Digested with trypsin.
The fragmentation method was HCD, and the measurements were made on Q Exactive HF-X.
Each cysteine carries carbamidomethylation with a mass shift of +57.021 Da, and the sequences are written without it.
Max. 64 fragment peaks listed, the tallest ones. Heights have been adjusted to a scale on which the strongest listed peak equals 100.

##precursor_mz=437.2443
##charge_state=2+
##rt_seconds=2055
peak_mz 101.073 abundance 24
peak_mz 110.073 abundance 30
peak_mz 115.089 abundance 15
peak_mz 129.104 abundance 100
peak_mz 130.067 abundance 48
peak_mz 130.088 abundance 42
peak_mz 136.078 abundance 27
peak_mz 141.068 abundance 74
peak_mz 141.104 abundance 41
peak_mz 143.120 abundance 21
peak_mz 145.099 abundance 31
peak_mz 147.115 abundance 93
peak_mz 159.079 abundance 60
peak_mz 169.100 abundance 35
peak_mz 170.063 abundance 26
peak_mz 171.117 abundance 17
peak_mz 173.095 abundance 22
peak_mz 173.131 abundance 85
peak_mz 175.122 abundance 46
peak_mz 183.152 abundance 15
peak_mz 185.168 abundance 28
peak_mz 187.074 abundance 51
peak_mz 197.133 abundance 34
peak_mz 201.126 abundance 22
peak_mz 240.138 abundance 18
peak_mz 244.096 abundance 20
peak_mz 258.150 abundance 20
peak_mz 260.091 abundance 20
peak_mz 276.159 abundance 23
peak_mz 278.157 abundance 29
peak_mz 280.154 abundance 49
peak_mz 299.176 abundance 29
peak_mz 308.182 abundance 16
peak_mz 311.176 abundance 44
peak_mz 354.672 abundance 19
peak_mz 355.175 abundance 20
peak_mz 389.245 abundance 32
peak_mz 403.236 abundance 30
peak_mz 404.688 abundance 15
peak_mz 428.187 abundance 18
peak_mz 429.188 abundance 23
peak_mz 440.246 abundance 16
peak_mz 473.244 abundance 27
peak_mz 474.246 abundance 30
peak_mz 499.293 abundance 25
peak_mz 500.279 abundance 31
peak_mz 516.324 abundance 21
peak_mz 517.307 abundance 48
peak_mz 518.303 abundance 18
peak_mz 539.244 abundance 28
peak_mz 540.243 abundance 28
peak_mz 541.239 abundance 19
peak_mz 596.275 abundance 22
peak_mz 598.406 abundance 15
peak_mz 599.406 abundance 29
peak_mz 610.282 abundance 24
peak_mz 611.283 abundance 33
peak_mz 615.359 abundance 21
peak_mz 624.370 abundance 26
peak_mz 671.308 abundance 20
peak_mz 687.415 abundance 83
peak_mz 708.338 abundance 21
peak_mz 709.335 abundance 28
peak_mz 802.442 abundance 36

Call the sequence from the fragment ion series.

Neutral precursor mass: 872.474 Da, from m/z 437.2443 at charge 2+.

We read the y series from the C-terminus, starting from water plus a proton (19.018):
y1 147.115: +128.097 = K
y2 276.159: +129.044 = E
y3 389.245: +113.086 = L/I
y4 517.307: +128.062 = Q
y6 687.415: +170.108 = a gap that could be A + V, or G + L/I
y7 802.442: +115.027 = D
Subtract the last y ion from the whole peptide (MH+): 71.04 = A

Reading the b ions from the N-terminus, with a proton (1.007) as the start:
b 187.074: +186.067 = a gap that could be W, or A + D, or E + G
b 244.096: +57.022 = G

Joining the ladders at b 244.096 and y 517.307: 113.09 = L/I

The peptide ADGIQLEK is the match, with a theoretical mass of 872.460 Da. Note that the steps do not separate L from I.

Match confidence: 0.99
Peaks accounted for: y1 = 147.115, y2 = 276.159, y3 = 389.245, y4 = 517.307, y6 = 687.415, y7 = 802.442, b2 = 187.074, b3 = 244.096, y1-H2O = 129.104, y1-NH3 = 130.088, y2-H2O = 258.150, y4-H2O = 499.293, y4-NH3 = 500.279, a2 = 159.079, int GIQ = 299.176, immonium Q = 101.073